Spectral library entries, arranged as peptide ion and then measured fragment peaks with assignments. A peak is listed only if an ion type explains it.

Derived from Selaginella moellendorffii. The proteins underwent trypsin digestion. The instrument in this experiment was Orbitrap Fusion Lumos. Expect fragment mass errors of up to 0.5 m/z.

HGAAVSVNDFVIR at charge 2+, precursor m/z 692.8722
337.21 12 b4
436.34 20 b5
534.45 22 y4
684.15 100 precursor-H2O²⁺
763.62 18 y6
851.62 22 b9
852.62 11 b9+i
862.50 47 y7
949.73 83 y8
950.74 33 y8+i
1048.82 40 y9
1049.80 18 y9+i
1119.89 36 y10
1120.81 17 y10+i
1172.90 14 y11-H2O
1190.90 38 y11
1191.92 16 y11+i
1247.96 39 y12
1249.02 14 y12+i
Assignment confidence: 0.99

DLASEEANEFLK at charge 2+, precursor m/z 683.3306
627.45 26 b6-H2O
650.47 56 y5
651.52 25 y5+i
674.38 100 precursor-H2O²⁺
721.52 53 y6
722.50 25 y6+i
850.68 72 y7
851.67 21 y7+i
979.69 54 y8
1066.82 94 y9
1067.75 51 y9+i
1137.86 48 y10
1219.87 62 b11
Assignment confidence: 0.99

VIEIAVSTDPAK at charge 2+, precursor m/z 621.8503
430.38 10 y4
455.39 8 b4
526.46 19 b5
531.40 10 y5
613.14 100 precursor-H2O²⁺
712.41 9 b7
717.51 24 y7
718.57 13 y7+i
788.64 20 y8
789.60 11 y8+i
901.67 11 y9
1030.80 24 y10
Assignment confidence: 0.99

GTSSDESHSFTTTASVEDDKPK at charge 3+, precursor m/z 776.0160
602.54 39 y5
694.79 36 y19³⁺
731.40 79 y6
732.48 28 y6+i
748.84 53 b15²⁺
830.64 65 y7
917.73 100 y8
918.72 53 y8+i
920.85 31 b18²⁺
940.33 35 y17²⁺
988.65 58 y9
997.83 41 y18²⁺
1042.32 59 b20²⁺
1084.97 43 y20²⁺
Assignment confidence: 0.99